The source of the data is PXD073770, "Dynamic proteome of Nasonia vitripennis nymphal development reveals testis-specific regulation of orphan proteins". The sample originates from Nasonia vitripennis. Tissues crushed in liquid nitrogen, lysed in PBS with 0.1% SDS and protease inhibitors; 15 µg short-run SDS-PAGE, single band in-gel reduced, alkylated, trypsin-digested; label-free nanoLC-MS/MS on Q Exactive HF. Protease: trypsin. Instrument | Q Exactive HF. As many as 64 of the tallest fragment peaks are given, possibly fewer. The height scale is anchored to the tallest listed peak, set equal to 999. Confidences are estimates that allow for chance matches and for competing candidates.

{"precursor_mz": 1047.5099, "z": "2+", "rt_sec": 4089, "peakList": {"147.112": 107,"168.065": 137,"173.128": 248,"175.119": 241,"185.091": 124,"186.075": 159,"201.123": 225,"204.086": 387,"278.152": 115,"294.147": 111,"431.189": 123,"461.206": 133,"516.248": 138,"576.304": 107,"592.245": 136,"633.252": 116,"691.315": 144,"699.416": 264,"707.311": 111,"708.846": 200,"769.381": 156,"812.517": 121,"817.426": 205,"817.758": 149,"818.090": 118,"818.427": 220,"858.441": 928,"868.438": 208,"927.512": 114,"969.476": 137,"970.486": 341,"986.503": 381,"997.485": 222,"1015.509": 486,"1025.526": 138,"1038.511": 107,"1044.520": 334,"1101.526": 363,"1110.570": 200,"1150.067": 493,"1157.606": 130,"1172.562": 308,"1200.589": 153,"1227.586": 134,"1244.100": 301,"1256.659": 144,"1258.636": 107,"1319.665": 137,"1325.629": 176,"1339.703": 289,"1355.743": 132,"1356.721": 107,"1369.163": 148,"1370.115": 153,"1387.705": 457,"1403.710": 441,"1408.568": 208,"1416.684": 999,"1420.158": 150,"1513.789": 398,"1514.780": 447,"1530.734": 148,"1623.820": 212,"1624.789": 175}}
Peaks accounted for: 147.11: y1, 294.15: y2, 461.21: b4, 592.25: b5, 691.32: b6, 817.43: y14(2+), 969.48: b9-18, 970.49: b9-17, 1015.51: parent-64(2+), 1038.51: parent-18(2+), 1339.70: y12-64, 1403.71: y12
Top candidate: MLDTMVPAKDIEDVEIM[Oxidation]K
ID confidence: strong
Modified residues: oxidation on M17
Formula: C89H152N20O31S3
Precursor mass error: -2.0 ppm
Cleavages seen: 5 of 17
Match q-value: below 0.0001
Order not fixed by the main ion series: M1-T4, P7-I16
Another precursor seems to contribute: GIDDYNPFADQPGGASSQVR [z=2] - 175.12: y1, 858.44: y9, 986.50: y10, 1101.53: y11, 1172.56: y12, 1416.68: y14, 1530.73: y15